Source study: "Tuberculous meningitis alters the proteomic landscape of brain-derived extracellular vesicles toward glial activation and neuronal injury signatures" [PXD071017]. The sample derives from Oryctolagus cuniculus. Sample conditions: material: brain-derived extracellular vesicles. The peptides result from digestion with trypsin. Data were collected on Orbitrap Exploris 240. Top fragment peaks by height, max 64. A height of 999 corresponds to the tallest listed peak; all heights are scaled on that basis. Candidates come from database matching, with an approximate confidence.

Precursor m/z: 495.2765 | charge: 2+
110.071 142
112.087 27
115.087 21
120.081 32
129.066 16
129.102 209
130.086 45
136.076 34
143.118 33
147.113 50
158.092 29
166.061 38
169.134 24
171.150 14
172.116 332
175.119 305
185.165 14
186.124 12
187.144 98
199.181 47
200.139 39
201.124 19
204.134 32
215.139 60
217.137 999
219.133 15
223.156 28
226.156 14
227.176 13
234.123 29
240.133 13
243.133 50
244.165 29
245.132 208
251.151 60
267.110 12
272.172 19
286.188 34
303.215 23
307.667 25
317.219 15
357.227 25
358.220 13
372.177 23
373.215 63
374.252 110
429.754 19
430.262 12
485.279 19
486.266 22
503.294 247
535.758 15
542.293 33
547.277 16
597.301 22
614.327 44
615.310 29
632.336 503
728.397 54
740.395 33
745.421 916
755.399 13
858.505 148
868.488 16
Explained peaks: [(112.087, "imm. R-17"), (158.092, "y1-17"), (175.119, "y1"), (199.181, "internal II-28"), (200.139, "internal AK"), (215.139, "internal IE-28"), (217.137, "a2"), (227.176, "internal II"), (243.133, "internal IE"), (245.132, "b2"), (286.188, "y2-17"), (303.215, "y2"), (307.667, "y5-18^2"), (357.227, "y3-17"), (358.220, "b3"), (372.177, "internal IEE"), (373.215, "y6^2"), (374.252, "y3"), (429.754, "y7^2"), (485.279, "y4-18"), (486.266, "p-18^2"), (503.294, "y4"), (614.327, "y5-18"), (615.310, "y5-17"), (632.336, "y5"), (728.397, "y6-17"), (745.421, "y6"), (858.505, "y7")]
Rank 1: MIIEEAKR (0.85); or MLLEEAKR (0.15)
Monoisotopic mass: 988.5376 Da
Mass error: +0.9 ppm
Share of listed intensity explained: 72%
Bonds covered: 7 of 7
Observed mass: 988.538 Da